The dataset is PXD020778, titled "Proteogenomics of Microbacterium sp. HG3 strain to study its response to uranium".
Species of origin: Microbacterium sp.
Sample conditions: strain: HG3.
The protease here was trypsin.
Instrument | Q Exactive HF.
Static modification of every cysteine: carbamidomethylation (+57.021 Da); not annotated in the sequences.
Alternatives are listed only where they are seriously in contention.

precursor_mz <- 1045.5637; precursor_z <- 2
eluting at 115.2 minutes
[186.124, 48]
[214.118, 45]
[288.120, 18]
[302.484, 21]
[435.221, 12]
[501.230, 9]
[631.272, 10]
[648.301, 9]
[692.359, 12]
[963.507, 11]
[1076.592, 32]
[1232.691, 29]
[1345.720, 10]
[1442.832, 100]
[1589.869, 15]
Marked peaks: y5 (435.221); y8 +TGV (692.359); y11 +TAV (963.507); y12 +L (1076.592); y14 +GV (1232.691); y16 +PL (1442.832); y17 +F (1589.869); b2 +NV (214.118); b5 +TAD (501.230); b6 +F (648.301); b6-NH3 (631.272); a2 (186.124); int TAD (288.120)
Ranking:
- NVTADFPLGVLTAVTGVSGSGK - 0.90
Molecular formula: C92H152N24O31; Mass error: +3.5 ppm; Intensity explained: 92%; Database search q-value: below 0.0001; Stretches of unproven order: N1-V2, T3-D5, P7-L8, G9-V10, T12-V14, T15-V17, S18-K22